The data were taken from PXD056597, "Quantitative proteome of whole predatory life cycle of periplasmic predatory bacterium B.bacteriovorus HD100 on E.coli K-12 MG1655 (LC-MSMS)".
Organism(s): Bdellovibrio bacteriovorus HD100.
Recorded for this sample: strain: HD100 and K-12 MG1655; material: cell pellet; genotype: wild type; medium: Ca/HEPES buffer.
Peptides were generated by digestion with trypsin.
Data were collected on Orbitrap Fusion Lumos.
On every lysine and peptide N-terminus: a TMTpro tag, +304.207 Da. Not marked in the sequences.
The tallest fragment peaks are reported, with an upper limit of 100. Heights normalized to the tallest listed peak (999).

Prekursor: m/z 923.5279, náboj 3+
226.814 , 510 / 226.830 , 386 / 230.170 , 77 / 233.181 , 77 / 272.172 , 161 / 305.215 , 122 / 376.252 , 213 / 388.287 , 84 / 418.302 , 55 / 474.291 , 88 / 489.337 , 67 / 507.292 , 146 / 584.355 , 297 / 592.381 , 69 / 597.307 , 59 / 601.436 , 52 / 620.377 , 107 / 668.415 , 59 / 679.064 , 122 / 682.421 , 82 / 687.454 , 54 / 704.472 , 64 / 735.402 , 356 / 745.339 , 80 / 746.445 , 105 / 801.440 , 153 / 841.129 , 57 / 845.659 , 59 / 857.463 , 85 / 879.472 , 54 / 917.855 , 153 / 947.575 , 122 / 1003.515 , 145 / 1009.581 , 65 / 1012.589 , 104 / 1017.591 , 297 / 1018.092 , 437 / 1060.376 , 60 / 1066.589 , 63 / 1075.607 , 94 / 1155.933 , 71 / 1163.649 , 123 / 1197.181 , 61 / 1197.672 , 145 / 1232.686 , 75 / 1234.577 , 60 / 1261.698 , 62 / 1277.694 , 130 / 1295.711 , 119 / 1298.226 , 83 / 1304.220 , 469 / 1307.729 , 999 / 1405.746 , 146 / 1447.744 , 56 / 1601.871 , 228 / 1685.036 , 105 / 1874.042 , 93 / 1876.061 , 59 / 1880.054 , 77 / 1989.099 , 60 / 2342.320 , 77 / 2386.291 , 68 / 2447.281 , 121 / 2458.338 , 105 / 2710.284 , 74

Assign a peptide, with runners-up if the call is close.
AMIDKPVQNSEGWKPR
Match probability: 99%
Alternatives: nothing close

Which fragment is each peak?
272.17 y2; 704.47 y3; 947.58 y5; 474.29 y5(2+); 1163.65 y7; 1277.69 y8; 1405.75 y9; 1601.87 y11; 801.44 y11(2+); 1017.59 y12(2+); 376.25 b1; 507.29 b2; 620.38 b3; 735.40 b4; 584.36 b5(2+); 682.42 b7(2+); 746.45 b8(2+); 687.45 y3-NH3; 1066.59 y13-NH3(2+); 592.38 a3; 917.86 p-NH3(3+); 305.22 whole tag; 1018.09 y12(2+) M+1

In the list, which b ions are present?
b1, b2, b3, b4, b5, b7 and b8.

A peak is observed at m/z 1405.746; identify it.
That peak, m/z 1405.746, is y9: the last 9 residues (QNSEGWKPR), charge 1+.

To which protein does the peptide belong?
3-methyl-2-oxobutanoate dehydrogenase (2-methylpropanoyl-transferring) (Bd0974, Q6MP89), residues 189 to 204.

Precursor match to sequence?
The calculated value is m/z 923.5281, and the resulting error is -0.2 ppm.